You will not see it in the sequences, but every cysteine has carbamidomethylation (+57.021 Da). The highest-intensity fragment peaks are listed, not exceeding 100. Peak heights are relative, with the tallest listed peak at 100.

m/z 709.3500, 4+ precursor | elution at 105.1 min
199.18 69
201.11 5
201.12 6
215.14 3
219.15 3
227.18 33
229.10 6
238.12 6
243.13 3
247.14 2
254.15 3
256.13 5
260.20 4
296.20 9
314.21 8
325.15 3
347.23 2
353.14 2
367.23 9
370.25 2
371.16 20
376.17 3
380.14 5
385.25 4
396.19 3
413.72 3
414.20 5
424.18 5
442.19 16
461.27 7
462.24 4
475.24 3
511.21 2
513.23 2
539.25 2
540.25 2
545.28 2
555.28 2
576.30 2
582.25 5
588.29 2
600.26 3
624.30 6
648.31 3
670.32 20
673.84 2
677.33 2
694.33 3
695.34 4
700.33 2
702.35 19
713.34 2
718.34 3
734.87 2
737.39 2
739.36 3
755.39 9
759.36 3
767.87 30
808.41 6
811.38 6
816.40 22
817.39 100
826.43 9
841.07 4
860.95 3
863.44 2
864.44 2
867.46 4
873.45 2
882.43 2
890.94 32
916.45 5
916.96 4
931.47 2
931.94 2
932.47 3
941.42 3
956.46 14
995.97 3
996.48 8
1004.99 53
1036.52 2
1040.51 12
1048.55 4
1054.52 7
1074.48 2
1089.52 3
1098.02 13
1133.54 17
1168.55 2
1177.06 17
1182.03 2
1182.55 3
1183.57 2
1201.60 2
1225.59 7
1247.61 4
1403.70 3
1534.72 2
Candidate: IISAPSADAPMFVMGVNHEKYDNSLK
P(correct): 0.99
Share of listed intensity explained: 68%; Bond coverage: 21 of 25; Source protein: Glyceraldehyde-3-phosphate dehydrogenase (GAPDH, P04406); Protein positions: 120-145; Protein's organism: Homo sapiens; Precursor neutral mass: 2833.371 Da; Residues whose order the peaks leave open: S6-A7, H18-E19, L25-K26
Ions assigned: 199.18 -> a2; 201.11 -> int(PM-CO); 201.12 -> int(IS); 219.15 -> int(FV-CO); 227.18 -> b2; 229.10 -> int(PM); 238.12 -> int(SAP-H2O); 247.14 -> int(FV); 256.13 -> int(SAP); 260.20 -> y2; 296.20 -> b3-H2O; 314.21 -> b3; 347.23 -> y3; 367.23 -> b4-H2O; 371.16 -> int(PSAD); 376.17 -> int(PMF); 385.25 -> b4; 442.19 -> int(PSADA); 461.27 -> y4; 475.24 -> int(PMFV); 539.25 -> int(PSADAP); 545.28 -> y14^3; 576.30 -> y5; 624.30 -> y10^2; 670.32 -> y17^3; 673.84 -> y11^2; 702.35 -> y12^2; 737.39 -> b8-H2O; 739.36 -> y6; 755.39 -> b8; 759.36 -> y13-NH3^2; 767.87 -> y13^2; 808.41 -> b9-H2O; 826.43 -> b9; 841.07 -> y23^3; 867.46 -> y7; 882.43 -> y15-NH3^2; 890.94 -> y15^2; 956.46 -> y16^2; 995.97 -> y17-H2O^2; 1004.99 -> y17^2; 1036.52 -> b11-H2O; 1040.51 -> y18^2; 1054.52 -> b11; 1098.02 -> y19^2; 1133.54 -> y9; 1168.55 -> y21-NH3^2; 1177.06 -> y21^2; 1183.57 -> b12-H2O; 1201.60 -> b12; 1225.59 -> y22^2; 1247.61 -> y10; 1403.70 -> y12; 1534.72 -> y13

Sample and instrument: The sample originates from Homo sapiens. Conditions of this sample: material: glioblastoma cell line cells. MS/MS fragmentation: HCD.